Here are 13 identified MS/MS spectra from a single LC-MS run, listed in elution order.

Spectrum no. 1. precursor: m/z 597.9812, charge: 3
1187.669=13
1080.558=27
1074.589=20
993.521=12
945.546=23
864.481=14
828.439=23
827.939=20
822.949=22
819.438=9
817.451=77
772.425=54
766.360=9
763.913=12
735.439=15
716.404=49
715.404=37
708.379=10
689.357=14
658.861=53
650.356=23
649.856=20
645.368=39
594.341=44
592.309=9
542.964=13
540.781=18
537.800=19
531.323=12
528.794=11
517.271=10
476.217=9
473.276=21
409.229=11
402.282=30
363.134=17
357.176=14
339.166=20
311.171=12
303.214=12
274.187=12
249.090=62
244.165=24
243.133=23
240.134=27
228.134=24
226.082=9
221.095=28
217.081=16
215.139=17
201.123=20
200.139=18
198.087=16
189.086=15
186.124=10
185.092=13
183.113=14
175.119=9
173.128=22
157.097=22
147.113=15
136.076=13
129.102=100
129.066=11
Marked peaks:
147.113,y1 +K
303.214,y2 +R
402.282,y3 +V
531.323,y4 +E
645.368,y5 +N
716.404,y6 +A
817.451,y7 +T
409.229,y7^2+
945.546,y8 +K
473.276,y8^2+
1074.589,y9 +E
537.800,y9^2+
1187.669,y10 +L
594.341,y10^2+
658.861,y11^2+ +E
715.404,y12^2+ +L
772.425,y13^2+ +N
822.949,y14^2+ +T
249.090,b2 +M[+15.9949]T
363.134,b3 +N
476.217,b4 +L
129.102,y1-H2O
528.794,y9-H2O^2+
649.856,y11-H2O^2+
763.913,y13-NH3^2+
185.092,b2-CH4SO
221.095,a2
592.309,prec-NH3^3+
200.139,int. NL-CO
215.139,int. LE-CO
228.134,int. NL
243.133,int. LE
339.166,int. NLE-H2O
357.176,int. NLE
650.356,y11-H2O^2+ iso1
Call: M[+15.9949]TNLELEKTANEVRK
How sure: 99%
Alternative assignments: none close
Modified residues: oxidation on M1 | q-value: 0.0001 | Source protein: Transketolase 1 (tktA, C7GFA3)

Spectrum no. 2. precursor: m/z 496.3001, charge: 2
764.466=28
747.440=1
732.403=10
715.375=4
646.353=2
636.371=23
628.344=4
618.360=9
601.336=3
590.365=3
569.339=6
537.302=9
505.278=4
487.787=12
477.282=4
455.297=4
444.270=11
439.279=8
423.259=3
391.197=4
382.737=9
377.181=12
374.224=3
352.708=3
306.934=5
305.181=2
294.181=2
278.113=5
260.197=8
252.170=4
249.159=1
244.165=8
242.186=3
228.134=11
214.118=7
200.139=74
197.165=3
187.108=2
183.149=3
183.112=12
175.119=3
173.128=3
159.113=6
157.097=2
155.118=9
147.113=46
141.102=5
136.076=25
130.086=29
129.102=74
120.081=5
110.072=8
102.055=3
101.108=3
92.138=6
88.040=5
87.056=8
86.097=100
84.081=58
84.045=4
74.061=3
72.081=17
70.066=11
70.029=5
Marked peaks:
147.113,y1 +K
260.197,y2 +I
423.259,y3 +Y
537.302,y4 +N
636.371,y5 +V
764.466,y6 +K
382.737,y6^2+
439.279,y7^2+ +L
228.134,b2 +NL
455.297,b4 +KV
569.339,b5 +N
732.403,b6 +Y
129.102,y1-H2O
130.086,y1-NH3
242.186,y2-H2O
747.440,y6-NH3
374.224,y6-NH3^2+
715.375,b6-NH3
87.056,a1
200.139,a2
487.787,prec-NH3^2+
214.118,int. VN
278.113,int. NY
377.181,int. VNY
391.197,int. NYI
505.278,int. KVNY
72.081,immonium V
84.081,immonium K-NH3
86.097,immonium L/I
101.108,immonium K
136.076,immonium Y
Call: NLKVNYIK
How sure: 99%
Alternative assignments: none close
Modified residues: none | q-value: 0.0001

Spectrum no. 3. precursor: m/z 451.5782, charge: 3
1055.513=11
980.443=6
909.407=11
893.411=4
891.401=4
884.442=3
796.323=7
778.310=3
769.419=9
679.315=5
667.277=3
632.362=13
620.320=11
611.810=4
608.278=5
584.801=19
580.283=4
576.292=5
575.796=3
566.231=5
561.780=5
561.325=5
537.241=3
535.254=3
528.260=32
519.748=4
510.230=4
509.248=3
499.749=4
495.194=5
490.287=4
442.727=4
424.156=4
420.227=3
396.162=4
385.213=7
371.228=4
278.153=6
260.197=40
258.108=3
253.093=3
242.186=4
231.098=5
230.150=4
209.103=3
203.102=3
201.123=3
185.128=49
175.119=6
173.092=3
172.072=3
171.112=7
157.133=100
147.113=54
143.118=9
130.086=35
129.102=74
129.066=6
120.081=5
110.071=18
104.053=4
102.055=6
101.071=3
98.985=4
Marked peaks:
147.113,y1 +K
260.197,y2 +L
490.287,y4 +TE
561.325,y5 +A
632.362,y6 +A
769.419,y7 +H
385.213,y7^2+
884.442,y8 +D
442.727,y8^2+
499.749,y9^2+ +N
1055.513,y10 +G
528.260,y10^2+
584.801,y11^2+ +I
620.320,y12^2+ +A
185.128,b2 +IA
129.102,y1-H2O
130.086,y1-NH3
242.186,y2-H2O
371.228,y3-H2O
519.748,y10-NH3^2+
575.796,y11-H2O^2+
576.292,y11-NH3^2+
611.810,y12-NH3^2+
157.133,a2
143.118,int. IG-CO
171.112,int. IG
172.072,int. GN
173.092,int. AT
203.102,int. TE-CO
209.103,int. HA
231.098,int. TE
253.093,int. DH
424.156,int. GNDH
102.055,immonium E
110.071,immonium H
Call: IAIGNDHAATELK
How sure: 99%
Alternative assignments: none close
Modified residues: none | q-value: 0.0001 | Source protein: Ribose-5-phosphate isomerase B (rpiB, C7GF79)

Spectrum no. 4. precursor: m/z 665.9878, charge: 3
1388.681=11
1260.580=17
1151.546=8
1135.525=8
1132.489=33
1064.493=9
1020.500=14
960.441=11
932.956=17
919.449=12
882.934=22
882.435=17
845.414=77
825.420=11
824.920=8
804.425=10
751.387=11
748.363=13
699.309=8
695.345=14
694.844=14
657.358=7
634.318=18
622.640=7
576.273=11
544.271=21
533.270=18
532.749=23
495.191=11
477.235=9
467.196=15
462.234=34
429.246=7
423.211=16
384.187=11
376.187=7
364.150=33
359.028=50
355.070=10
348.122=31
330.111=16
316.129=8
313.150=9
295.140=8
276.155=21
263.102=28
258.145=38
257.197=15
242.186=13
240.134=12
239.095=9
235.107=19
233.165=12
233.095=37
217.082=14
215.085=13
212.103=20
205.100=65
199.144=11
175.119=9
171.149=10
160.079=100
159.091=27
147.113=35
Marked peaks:
147.113,y1 +K
276.155,y2 +E
462.234,y3 +W
533.270,y4 +A
634.318,y5 +T
748.363,y6 +N
845.414,y7 +P
423.211,y7^2+
960.441,y8 +D
1132.489,y10 +GD
1260.580,y11 +K
1388.681,y12 +K
694.844,y12^2+
751.387,y13^2+ +I
824.920,y14^2+ +F
882.435,y15^2+ +D
932.956,y16^2+ +T
233.095,b2 +MT
348.122,b3 +D
495.191,b4 +F
1151.546,b10
576.273,b10^2+
258.145,y2-H2O
215.085,b2-H2O
330.111,b3-H2O
205.100,a2
467.196,a4
212.103,int. PN
217.082,int. TD
235.107,int. DF-CO
242.186,int. IK
257.197,int. KK
263.102,int. DF
295.140,int. PNT-H2O
313.150,int. PNT
316.129,int. WE
364.150,int. TDF
376.187,int. DFI
384.187,int. PNTA
429.246,int. KKGD
477.235,int. TDFI
699.309,int. PNTAWE
159.091,immonium W
695.345,y12^2+ iso1
825.420,y14^2+ iso1
882.934,y15^2+ iso1
Call: MTDFIKKGDDPNTAWEK
How sure: 99%
Alternative assignments: none close
Modified residues: none | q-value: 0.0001 | Source protein: NIF system FeS cluster assembly NifU N-terminal domain-containing protein (RIL182_01791, C7GFG2)

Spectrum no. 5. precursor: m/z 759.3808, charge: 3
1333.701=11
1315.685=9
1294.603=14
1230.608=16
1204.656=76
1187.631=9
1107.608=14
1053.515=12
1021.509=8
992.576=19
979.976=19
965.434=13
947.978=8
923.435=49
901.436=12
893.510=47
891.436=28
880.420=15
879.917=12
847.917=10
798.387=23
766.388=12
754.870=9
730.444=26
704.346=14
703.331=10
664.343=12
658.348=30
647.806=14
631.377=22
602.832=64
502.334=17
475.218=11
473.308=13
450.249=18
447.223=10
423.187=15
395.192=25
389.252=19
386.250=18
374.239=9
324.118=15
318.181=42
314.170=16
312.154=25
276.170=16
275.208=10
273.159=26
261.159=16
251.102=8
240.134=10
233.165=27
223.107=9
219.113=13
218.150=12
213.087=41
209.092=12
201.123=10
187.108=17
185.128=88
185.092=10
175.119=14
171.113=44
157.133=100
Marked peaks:
175.119,y1 +R
450.249,y3 +KM[+15.9949]
664.343,y5 +VD
965.434,y8 +GED
1294.603,y12
647.806,y12^2+
704.346,y13^2+ +L
754.870,y14^2+ +T
798.387,y15^2+ +S
879.917,y16^2+ +Y
923.435,y17^2+ +S
979.976,y18^2+ +L
1053.515,y19^2+ +F
171.113,b2 +VA
318.181,b3 +F
386.250,y3-CH4SO
901.436,y8-CH4SO
1230.608,y12-CH4SO
766.388,y15-CH4SO^2+
891.436,y17-CH4SO^2+
947.978,y18-CH4SO^2+
1021.509,y19-CH4SO^2+
847.917,b17-NH3^2+
880.420,y16^2+ iso1
Call: VAFLSYSTLGSGKGEDVDKM[+15.9949]R
How sure: 99%
Alternative assignments: none close
Modified residues: oxidation on M20 | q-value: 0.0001 | Source protein: Phosphate acetyltransferase (pta, C7GFE6)

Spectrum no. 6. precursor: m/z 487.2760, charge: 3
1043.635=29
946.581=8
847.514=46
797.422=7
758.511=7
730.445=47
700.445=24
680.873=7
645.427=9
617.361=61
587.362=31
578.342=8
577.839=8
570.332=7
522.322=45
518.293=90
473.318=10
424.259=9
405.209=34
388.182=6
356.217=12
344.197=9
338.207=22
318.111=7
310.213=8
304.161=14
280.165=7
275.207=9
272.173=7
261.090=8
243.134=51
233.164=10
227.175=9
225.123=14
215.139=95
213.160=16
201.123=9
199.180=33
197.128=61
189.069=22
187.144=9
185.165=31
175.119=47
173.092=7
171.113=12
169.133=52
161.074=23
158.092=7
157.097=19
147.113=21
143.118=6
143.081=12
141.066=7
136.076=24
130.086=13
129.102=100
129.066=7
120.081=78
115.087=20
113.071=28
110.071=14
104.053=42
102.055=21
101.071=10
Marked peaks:
147.113,y1 +K
473.318,y4 +GLR
587.362,y5 +N
700.445,y6 +I
847.514,y7 +F
424.259,y7^2+
946.581,y8 +V
1043.635,y9 +P
522.322,y9^2+
680.873,y12^2+ +GME
157.097,b2 +VG
130.086,y1-NH3
570.332,y5-NH3
577.839,y10-H2O^2+
129.102,a2
318.111,int. GME
344.197,int. PVF
102.055,immonium E
104.053,immonium M
120.081,immonium F
578.342,y10-H2O^2+ iso1
Call: VGMEPVFINGLRK
How sure: 99%
Alternative assignments: none close
Modified residues: none | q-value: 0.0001 | Source protein: Acetylglutamate kinase (argB, C7GEI0)

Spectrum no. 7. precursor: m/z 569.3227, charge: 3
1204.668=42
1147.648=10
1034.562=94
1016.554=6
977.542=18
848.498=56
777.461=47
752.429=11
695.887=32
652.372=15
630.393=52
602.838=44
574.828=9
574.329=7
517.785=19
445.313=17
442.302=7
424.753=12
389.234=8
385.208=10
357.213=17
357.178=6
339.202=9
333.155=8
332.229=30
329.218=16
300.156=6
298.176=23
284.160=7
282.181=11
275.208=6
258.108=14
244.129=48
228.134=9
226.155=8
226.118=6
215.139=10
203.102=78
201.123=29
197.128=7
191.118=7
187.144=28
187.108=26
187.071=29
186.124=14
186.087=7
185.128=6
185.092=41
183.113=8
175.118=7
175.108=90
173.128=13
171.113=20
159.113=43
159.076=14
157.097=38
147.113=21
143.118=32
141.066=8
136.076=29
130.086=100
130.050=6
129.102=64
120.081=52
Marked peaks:
147.113,y1 +K
275.208,y2 +K
332.229,y3 +G
445.313,y4 +L
630.393,y6 +GQ
777.461,y7 +F
389.234,y7^2+
848.498,y8 +A
424.753,y8^2+
977.542,y9 +E
1034.562,y10 +G
517.785,y10^2+
1147.648,y11 +L
574.329,y11^2+
1204.668,y12 +G
602.838,y12^2+
652.372,y13^2+ +V
695.887,y14^2+ +S
752.429,y15^2+ +I
203.102,b2 +TT
129.102,y1-H2O
130.086,y1-NH3
1016.554,y10-H2O
185.092,b2-H2O
298.176,b3-H2O
385.208,b4-H2O
175.108,a2
143.118,int. GL-CO
157.097,int. VG
159.076,int. GE-CO
159.113,int. SV-CO
171.113,int. GL
173.128,int. IS-CO
183.113,int. IS-H2O
186.087,int. GQ
186.124,int. GK
187.071,int. GE
187.108,int. SV
187.144,int. TI-CO
197.128,int. TI-H2O
201.123,int. IS
215.139,int. TI
226.118,int. SVG-H2O
228.134,int. GLG
244.129,int. SVG
258.108,int. GEA
300.156,int. LGE
333.155,int. FGQ
357.178,int. GLGE
357.213,int. ISVG
120.081,immonium F
574.828,y11^2+ iso1
Call: TTISVGLGEAFGQLGKK
How sure: 99%
Alternative assignments: none close
Modified residues: none | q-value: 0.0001 | Source protein: Formate--tetrahydrofolate ligase (fhs, C7GE64)

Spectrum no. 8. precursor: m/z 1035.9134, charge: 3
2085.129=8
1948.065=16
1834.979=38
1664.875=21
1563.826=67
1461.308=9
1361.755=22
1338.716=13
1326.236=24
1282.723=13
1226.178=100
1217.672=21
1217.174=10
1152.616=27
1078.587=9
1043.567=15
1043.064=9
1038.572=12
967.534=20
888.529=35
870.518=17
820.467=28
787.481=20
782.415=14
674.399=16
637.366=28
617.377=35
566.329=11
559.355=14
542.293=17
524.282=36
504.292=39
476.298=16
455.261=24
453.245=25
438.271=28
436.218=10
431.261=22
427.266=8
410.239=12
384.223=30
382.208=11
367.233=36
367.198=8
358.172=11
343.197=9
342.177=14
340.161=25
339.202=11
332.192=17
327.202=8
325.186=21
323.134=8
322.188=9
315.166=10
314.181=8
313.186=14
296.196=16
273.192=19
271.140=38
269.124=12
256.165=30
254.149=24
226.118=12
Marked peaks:
332.192,y3 +QGK
431.261,y4 +V
559.355,y5 +K
820.467,y8 +GGF
967.534,y9 +F
1038.572,y10 +A
1152.616,y11 +N
1338.716,y13 +SV
1563.826,y15 +PQ
782.415,y15^2+
1664.875,y16 +T
1834.979,y18 +GL
1948.065,y19 +L
2085.129,y20 +H
1043.064,y20^2+
1078.587,y21^2+ +A
1226.178,y24^2+ +PVV
1282.723,y25^2+ +I
1326.236,y26^2+ +S
1361.755,y27^2+ +A
1461.308,y29^2+ +AQ
256.165,b3 +AIA
384.223,b4 +Q
455.261,b5 +A
542.293,b6 +S
314.181,y3-H2O
315.166,y3-NH3
1217.174,y24-H2O^2+
1217.672,y24-NH3^2+
367.198,b4-NH3
524.282,b6-H2O
637.366,b7-H2O
427.266,a5
226.118,int. PQ
271.140,int. AQA
296.196,int. PVV
313.186,int. IAQ
322.188,int. AHL
358.172,int. AQAS
367.233,int. PVVA
504.292,int. PVVAH
617.377,int. PVVAHL
1043.567,y20^2+ iso1
Call: AIAQASIPVVAHLGLTPQSVNAFGGFKVQGK
How sure: 99%
Alternative assignments: none close
Modified residues: none | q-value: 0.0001 | Source protein: 3-methyl-2-oxobutanoate hydroxymethyltransferase (panB, C7GCJ1)

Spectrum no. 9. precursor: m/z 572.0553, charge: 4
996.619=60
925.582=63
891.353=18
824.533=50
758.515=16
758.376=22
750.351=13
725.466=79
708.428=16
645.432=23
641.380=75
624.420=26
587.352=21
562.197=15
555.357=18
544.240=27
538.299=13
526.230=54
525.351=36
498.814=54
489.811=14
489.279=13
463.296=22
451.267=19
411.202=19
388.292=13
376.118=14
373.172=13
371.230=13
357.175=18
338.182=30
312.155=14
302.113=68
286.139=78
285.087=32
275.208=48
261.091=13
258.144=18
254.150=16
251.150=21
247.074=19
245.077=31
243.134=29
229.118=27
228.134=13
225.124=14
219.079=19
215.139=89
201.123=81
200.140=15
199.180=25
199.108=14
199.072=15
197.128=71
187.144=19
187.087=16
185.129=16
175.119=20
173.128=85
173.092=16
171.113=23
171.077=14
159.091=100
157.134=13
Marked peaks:
275.208,y2 +KK
388.292,y3 +I
525.351,y4 +H
624.420,y5 +V
725.466,y6 +T
824.533,y7 +V
925.582,y8 +T
463.296,y8^2+
996.619,y9 +A
498.814,y9^2+
555.357,y10^2+ +I
641.380,y12^2+ +GD
243.134,b2 +EI
544.240,b4 +WD
891.353,b7 +MES
489.811,y9-H2O^2+
225.124,b2-H2O
411.202,b3-H2O
526.230,b4-H2O
215.139,a2
157.134,int. IA-CO
171.113,int. IG
173.092,int. AT
173.128,int. SI-CO
185.129,int. IA
201.123,int. SI
219.079,int. DM-CO
229.118,int. DI
247.074,int. DM
251.150,int. HI
258.144,int. SIG
261.091,int. ME
286.139,int. IGD
302.113,int. WD
338.182,int. TVH
357.175,int. GDIA
373.172,int. SIGD
376.118,int. DME
451.267,int. TVHI
562.197,int. WDME
159.091,immonium W
Call: EIWDMESIGDIATVTVHIKK
How sure: 99%
Alternative assignments: none close
Modified residues: none | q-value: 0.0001 | Source protein: Stage 0 sporulation protein A homolog (srrA_7, C7G8E1)

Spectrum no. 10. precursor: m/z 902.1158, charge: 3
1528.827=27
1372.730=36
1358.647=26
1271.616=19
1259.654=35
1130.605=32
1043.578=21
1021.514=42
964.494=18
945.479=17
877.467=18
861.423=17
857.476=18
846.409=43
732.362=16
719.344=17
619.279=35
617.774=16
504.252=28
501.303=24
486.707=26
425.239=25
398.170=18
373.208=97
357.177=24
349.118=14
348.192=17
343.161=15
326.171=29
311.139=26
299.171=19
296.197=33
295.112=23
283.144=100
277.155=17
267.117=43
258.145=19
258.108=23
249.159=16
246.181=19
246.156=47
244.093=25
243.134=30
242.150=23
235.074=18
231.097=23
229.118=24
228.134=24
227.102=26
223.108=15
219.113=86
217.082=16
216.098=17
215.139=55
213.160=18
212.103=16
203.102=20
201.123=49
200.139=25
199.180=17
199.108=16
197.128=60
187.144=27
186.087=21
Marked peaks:
373.208,y3 +PEK
501.303,y4 +K
857.476,y7 +ENL
1043.578,y9 +SV
1130.605,y10 +S
1259.654,y11 +E
1372.730,y12 +L
1528.827,y14 +GV
311.139,b2 +FY
398.170,b3 +S
258.145,y2-H2O
242.150,y4-H2O^2+
283.144,a2
299.171,int. QLG
343.161,int. VEN
349.118,int. SM[+15.9949]N
357.177,int. ENL
Call: FYSM[+15.9949]NFEQLGVLESSVENLKPEK
How sure: 90%
Alternative assignments: none close
Modified residues: oxidation on M4 | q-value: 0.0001 | Source protein: Galactokinase (galK, C7GE29)

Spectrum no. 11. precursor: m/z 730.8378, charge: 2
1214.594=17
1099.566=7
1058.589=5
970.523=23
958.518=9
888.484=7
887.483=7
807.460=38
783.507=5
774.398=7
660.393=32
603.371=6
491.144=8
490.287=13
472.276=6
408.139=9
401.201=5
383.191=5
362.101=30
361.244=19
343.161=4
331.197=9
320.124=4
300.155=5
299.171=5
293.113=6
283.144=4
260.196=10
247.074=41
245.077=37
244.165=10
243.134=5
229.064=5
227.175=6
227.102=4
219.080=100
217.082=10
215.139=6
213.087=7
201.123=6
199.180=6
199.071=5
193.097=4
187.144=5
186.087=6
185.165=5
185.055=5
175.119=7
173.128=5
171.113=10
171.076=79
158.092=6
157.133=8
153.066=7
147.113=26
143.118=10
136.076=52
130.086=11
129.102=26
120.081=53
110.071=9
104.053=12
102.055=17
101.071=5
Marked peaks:
147.113,y1 +K
260.196,y2 +L
361.244,y3 +T
490.287,y4 +E
603.371,y5 +L
660.393,y6 +G
807.460,y7 +F
970.523,y8 +Y
1099.566,y9 +E
1214.594,y10 +D
247.074,b2 +DM
362.101,b3 +D
491.144,b4 +E
129.102,y1-H2O
130.086,y1-NH3
472.276,y4-H2O
229.064,b2-H2O
219.080,a2
143.118,int. GL-CO
171.113,int. GL
187.144,int. TL-CO
215.139,int. TL
217.082,int. DE-CO
243.134,int. LE
245.077,int. DE
293.113,int. EY
300.155,int. GLE
401.201,int. GLET
408.139,int. DEY
102.055,immonium E
104.053,immonium M
120.081,immonium F
136.076,immonium Y
Call: DMDEYFGLETLK
How sure: 99%
Alternative assignments: none close
Modified residues: none | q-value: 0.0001 | Source protein: Small ribosomal subunit protein uS9 (rpsI, C7G8L2)

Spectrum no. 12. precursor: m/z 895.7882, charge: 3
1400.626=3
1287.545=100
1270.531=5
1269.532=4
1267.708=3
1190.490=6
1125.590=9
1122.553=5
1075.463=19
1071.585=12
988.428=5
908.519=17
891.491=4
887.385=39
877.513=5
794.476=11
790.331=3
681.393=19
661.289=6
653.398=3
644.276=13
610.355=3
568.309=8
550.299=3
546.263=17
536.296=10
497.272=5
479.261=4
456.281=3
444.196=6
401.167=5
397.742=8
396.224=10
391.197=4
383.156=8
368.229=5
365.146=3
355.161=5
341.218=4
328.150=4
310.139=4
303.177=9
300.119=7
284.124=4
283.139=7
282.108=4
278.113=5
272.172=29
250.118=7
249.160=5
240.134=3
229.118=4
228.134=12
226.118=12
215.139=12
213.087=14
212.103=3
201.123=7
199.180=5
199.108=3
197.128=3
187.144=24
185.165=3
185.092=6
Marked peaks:
303.177,y2 +QR
546.263,y4 +NE
661.289,y5 +D
790.331,y6 +E
887.385,y7 +P
444.196,y7^2+
988.428,y8 +T
1075.463,y9 +S
1190.490,y10 +D
1287.545,y11 +P
644.276,y11^2+
1400.626,y12 +I
215.139,b2 +TI
497.272,b5 +PQG
610.355,b6 +I
1269.532,y11-H2O
197.128,b2-H2O
479.261,b5-H2O
877.513,b9-H2O
1267.708,b12-H2O
187.144,a2
185.092,int. PD-CO
199.108,int. TP
213.087,int. PD
226.118,int. PQ
228.134,int. IN
250.118,int. NY-CO
278.113,int. NY
282.108,int. PDS-H2O
283.139,int. PQG
300.119,int. PDS
310.139,int. TPE-H2O
328.150,int. TPE
341.218,int. LIN
391.197,int. INY
396.224,int. IPQG
401.167,int. PDST
568.309,int. PQGITA
1270.531,y11-H2O iso1
Call: TIPQGITALINYIPDSTPEDNEQR
How sure: 98%
Alternative assignments: none close
Modified residues: none | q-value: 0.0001 | Source protein: DAK2 domain fusion protein YloV (RIL182_01854, C7G7M6)

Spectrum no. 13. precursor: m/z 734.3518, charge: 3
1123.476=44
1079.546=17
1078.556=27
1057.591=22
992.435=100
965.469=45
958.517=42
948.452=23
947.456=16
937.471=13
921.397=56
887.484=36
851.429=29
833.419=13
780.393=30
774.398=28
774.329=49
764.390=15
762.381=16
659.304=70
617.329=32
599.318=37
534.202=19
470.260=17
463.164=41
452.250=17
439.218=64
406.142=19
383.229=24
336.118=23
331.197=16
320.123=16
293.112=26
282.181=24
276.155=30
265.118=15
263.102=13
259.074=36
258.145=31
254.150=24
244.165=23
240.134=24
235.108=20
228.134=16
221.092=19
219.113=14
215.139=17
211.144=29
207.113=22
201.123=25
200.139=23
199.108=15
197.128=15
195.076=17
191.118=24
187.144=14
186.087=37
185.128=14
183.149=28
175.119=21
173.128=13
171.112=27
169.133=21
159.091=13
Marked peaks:
276.155,y2 +EK
439.218,y3 +Y
659.304,y5 +GY
774.329,y6 +D
921.397,y7 +F
992.435,y8 +A
1123.476,y9 +M
199.108,b2 +TP
383.229,b4 +IA
470.260,b5 +S
617.329,b6 +F
780.393,b7 +Y
851.429,b8 +A
965.469,b9 +N
1078.556,b10 +L
258.145,y2-H2O
452.250,b5-H2O
599.318,b6-H2O
762.381,b7-H2O
833.419,b8-H2O
947.456,b9-H2O
948.452,b9-NH3
171.112,a2
937.471,a9
183.149,int. PI-CO
185.128,int. IA
186.087,int. AN
191.118,int. AF-CO
200.139,int. NL-CO
207.113,int. SF-CO
211.144,int. PI
219.113,int. AF
221.092,int. GY
228.134,int. NL
235.108,int. SF
263.102,int. FD
265.118,int. YE-CO
282.181,int. PIA
293.112,int. YE
320.123,int. FDG
336.118,int. DGY
Call: TPIASFYANLMAFDGYYEK
How sure: 99%
Alternative assignments: none close
Modified residues: none | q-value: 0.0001

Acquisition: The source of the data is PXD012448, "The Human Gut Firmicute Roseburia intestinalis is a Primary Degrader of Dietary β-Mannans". The sample derives from Roseburia intestinalis L1-82. The study asks how the gut Firmicute Roseburia intestinalis degrades dietary β-mannans. Cultures grown on YCFA with glucose or acetylated galactoglucomannan (AcGGM) as sole carbon source were compared by label-free proteomics of gel-fractionated proteins. The protein sample was treated with trypsin for digestion. Spectra were recorded on Q Exactive using HCD fragmentation.